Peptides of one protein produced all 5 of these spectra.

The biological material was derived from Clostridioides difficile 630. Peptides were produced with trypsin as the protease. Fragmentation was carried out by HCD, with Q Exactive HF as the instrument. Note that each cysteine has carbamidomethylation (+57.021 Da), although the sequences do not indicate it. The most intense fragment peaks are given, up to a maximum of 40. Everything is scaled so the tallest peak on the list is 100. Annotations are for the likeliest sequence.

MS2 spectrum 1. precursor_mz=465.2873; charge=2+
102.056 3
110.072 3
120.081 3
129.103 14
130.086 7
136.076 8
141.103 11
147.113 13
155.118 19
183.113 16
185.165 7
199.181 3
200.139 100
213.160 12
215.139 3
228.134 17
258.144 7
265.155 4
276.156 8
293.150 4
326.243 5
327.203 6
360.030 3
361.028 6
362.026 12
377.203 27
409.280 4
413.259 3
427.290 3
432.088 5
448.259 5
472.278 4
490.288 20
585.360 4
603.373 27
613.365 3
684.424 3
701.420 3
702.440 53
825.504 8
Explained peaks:
147.113 y1+ +K
276.156 y2+ +E
377.203 y3+ +T
490.288 y4+ +L
603.373 y5+ +L
702.440 y6+ +V
228.134 b2+ +NI
327.203 b3+ +V
129.103 y1-H2O+
130.086 y1-NH3+
258.144 y2-H2O+
472.278 y4-H2O+
585.360 y5-H2O+
684.424 y6-H2O+
200.139 a2+
185.165 IV-CO internal
213.160 IV internal
215.139 LT internal
326.243 IVL internal
427.290 VLLT internal
102.056 immonium E
Leading candidate: NIVLLTEK
Confidence: 99%

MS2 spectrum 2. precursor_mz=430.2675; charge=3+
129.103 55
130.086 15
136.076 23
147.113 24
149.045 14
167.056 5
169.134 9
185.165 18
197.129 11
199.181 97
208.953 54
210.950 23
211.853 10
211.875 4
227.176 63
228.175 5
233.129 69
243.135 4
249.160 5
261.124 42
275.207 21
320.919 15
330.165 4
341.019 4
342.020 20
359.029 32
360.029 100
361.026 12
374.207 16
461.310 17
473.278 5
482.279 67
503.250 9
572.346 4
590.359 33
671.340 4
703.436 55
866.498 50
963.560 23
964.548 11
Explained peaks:
147.113 y1+ +K
275.207 y2+ +K
461.310 y4+ +SV
703.436 y6+ +IE
866.498 y7+ +Y
963.560 y8+ +P
482.279 y8++
227.176 b2+ +LL
129.103 y1-H2O+
130.086 y1-NH3+
572.346 y5-H2O+
473.278 y8-H2O++
199.181 a2+
169.134 VP-CO internal
197.129 VP internal
233.129 PY-CO internal
243.135 IE internal
261.124 PY internal
330.165 IES internal
374.207 PYI internal
503.250 PYIE internal
136.076 immonium Y
Leading candidate: LLVPYIESVKK
Confidence: 99%

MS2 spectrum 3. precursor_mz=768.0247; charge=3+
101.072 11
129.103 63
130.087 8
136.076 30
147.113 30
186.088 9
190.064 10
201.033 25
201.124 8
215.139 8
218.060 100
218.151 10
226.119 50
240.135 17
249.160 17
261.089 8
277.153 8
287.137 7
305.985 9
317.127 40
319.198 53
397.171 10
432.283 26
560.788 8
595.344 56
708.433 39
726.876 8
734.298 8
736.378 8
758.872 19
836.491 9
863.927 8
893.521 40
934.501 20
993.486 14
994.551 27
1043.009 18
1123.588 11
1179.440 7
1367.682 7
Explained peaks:
147.113 y1+ +K
218.151 y2+ +A
319.198 y3+ +T
432.283 y4+ +I
595.344 y5+ +Y
708.433 y6+ +I
836.491 y7+ +Q
893.521 y8+ +G
994.551 y9+ +T
1123.588 y10+ +E
1367.682 y12+ +DE
993.486 y17++
1043.009 y18++ +V
218.060 b2+ +GC
317.127 b3+ +V
129.103 y1-H2O+
130.087 y1-NH3+
201.124 y2-NH3+
190.064 a2+
186.088 GQ internal
215.139 IT internal
249.160 IY-CO internal
261.089 ME internal
277.153 IY internal
287.137 TGQ internal
101.072 immonium Q
136.076 immonium Y
Leading candidate: GCVMEEKTDEETGQIYITAK
Confidence: 99%

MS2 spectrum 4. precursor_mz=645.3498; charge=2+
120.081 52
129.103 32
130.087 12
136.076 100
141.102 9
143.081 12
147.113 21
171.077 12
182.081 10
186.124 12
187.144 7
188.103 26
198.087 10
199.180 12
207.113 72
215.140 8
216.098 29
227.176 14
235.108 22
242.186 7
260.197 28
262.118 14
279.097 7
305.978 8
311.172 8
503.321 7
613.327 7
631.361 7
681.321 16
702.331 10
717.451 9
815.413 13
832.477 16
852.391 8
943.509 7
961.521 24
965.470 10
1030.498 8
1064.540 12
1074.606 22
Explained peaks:
147.113 y1+ +K
260.197 y2+ +I
503.321 y4+ +KD
717.451 y6+ +TL
832.477 y7+ +D
961.521 y8+ +E
1074.606 y9+ +L
216.098 b2+ +NT
1030.498 b9+
129.103 y1-H2O+
130.087 y1-NH3+
242.186 y2-H2O+
943.509 y8-H2O+
198.087 b2-H2O+
311.172 b3-H2O+
188.103 a2+
Leading candidate: NTLEDTLKDIK
Confidence: 99%

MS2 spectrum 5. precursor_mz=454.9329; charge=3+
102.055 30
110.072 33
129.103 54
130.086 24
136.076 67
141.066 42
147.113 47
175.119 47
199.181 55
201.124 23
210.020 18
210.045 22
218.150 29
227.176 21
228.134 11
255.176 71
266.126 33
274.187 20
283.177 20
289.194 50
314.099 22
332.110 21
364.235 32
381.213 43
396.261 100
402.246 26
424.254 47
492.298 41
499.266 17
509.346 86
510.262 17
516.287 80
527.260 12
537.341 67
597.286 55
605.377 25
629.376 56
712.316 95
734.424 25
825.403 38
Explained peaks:
175.119 y1+ +R
274.187 y2+ +V
402.246 y3+ +Q
516.287 y4+ +N
629.376 y5+ +L
227.176 b2+ +LI
364.235 b3+ +H
492.298 b4+ +Q
605.377 b5+ +I
734.424 b6+ +E
424.254 b7++ +L
499.266 y4-NH3+
199.181 a2+
102.055 immonium E
110.072 immonium H
Leading candidate: LIHQIELNQVR
Confidence: 99%

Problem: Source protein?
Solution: Uncharacterized protein (CD630_05900, Q189D3).